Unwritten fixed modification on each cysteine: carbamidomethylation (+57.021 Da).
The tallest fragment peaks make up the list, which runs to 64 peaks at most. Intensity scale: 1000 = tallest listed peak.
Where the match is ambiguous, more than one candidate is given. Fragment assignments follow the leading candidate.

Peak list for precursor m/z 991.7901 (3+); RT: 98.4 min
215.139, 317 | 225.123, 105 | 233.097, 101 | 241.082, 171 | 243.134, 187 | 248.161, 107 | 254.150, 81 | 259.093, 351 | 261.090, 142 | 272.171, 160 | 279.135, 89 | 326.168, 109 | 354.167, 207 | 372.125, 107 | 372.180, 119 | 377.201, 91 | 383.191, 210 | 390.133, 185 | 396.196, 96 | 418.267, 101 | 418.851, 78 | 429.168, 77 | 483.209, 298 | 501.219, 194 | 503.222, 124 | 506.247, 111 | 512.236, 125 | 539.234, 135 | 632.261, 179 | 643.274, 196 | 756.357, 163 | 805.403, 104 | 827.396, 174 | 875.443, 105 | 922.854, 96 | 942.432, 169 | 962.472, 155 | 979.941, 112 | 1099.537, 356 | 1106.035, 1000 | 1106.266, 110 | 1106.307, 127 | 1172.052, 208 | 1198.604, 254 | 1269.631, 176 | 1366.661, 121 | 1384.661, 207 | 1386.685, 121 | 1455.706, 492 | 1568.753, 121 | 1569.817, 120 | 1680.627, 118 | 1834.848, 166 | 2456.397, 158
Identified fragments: {"248.161": "y2", "377.201": "y3", "506.247": "y4", "875.443": "y8", "962.472": "y9", "1099.537": "y10", "1198.604": "y11", "1269.631": "y12", "1384.661": "y13", "1455.706": "y14", "1106.035": "y21++", "243.134": "b2", "372.180": "b3", "501.219": "b4", "632.261": "b5", "1366.661": "y13-H2O", "225.123": "b2-H2O", "354.167": "b3-H2O", "483.209": "b4-H2O", "215.139": "a2", "233.097": "internal EM-CO", "241.082": "internal EE-H2O", "254.150": "internal PGV", "259.093": "internal EE", "261.090": "internal EM", "372.125": "internal EEM-H2O", "383.191": "internal PGVE", "390.133": "internal EEM", "512.236": "internal PGVEE", "643.274": "internal PGVEEM"}
Match: ELEEMMPGVEEMIADAVHSAAQVEETK
Confidence in the match: high, 99%
Chemical formula: C124H201N31O47S3
Calculated mass: 2972.3453 Da
Intensity explained: 68%
Backbone bonds with an ion: 15 of 26
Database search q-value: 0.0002
Residues the ladder does not order: E1-L2, P7-I13, A20-V23, T26-K27

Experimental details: Proteolysis was carried out with trypsin. Fragment ions were generated by HCD.